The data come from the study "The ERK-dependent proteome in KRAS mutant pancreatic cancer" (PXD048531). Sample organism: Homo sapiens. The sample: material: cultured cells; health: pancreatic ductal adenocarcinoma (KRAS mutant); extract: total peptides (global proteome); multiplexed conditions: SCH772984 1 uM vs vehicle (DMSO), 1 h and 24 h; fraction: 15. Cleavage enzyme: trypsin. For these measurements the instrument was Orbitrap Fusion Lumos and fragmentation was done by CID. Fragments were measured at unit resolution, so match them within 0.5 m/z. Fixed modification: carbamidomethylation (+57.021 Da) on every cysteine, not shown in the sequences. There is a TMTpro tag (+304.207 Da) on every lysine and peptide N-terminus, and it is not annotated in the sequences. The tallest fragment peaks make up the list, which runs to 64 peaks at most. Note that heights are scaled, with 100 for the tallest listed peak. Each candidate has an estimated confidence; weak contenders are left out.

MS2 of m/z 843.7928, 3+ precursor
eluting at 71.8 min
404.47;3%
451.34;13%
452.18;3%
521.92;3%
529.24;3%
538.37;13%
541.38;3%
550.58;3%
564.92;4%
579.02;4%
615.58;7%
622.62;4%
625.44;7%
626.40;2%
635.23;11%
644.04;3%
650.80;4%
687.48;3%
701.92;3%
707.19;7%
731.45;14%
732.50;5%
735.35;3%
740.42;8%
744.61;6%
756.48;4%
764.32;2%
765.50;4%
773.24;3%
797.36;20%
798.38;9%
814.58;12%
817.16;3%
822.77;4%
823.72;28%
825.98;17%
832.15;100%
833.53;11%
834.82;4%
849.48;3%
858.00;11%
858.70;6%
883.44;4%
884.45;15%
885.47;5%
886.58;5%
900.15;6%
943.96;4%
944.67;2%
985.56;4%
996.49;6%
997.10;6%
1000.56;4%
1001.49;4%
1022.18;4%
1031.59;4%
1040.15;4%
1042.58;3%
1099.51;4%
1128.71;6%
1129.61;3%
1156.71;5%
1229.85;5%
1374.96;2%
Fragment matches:
| m/z | ion |
|---|---|
| 451.34 | y1 |
| 452.18 | y1 M+1 |
| 538.37 | y2 |
| 625.44 | y3 |
| 626.40 | y3 M+1 |
| 644.04 | b11++ |
| 650.80 | y12++ |
| 687.48 | b12++ |
| 731.45 | b4 |
| 732.50 | b4 M+1 |
| 740.42 | y4 |
| 765.50 | y15++ |
| 797.36 | y5 |
| 798.38 | y5 M+1 |
| 814.58 | b5-H2O or b16-H2O++ |
| 823.72 | b16++ |
| 849.48 | y17++ |
| 858.00 | b17-H2O++ |
| 884.45 | y6 |
| 885.47 | y6 M+1 |
| 900.15 | y18++ |
| 985.56 | y7 |
| 996.49 | b20++ |
| 1000.56 | b7 |
| 1040.15 | b21++ |
| 1042.58 | y8 |
| 1099.51 | y9 |
| 1128.71 | b9 |
| 1129.61 | b9 M+1 |
| 1156.71 | y10 |
| 1229.85 | b10 |
Peptide matches:
1) VTLLTPAGATGSGGGTSGDSSK (99%)
Modifications: only the fixed ones; Elemental formula: C94[13C]14H183N25[15N]4O39; Theoretical neutral mass: 2528.3579 Da; Precursor error: -0.5 ppm; Bonds covered: 16 of 21; Protein's organism: Homo sapiens; Measured neutral mass: 2528.357 Da; Residues the ladder does not order: V1-L4, P6-A7, G8-A9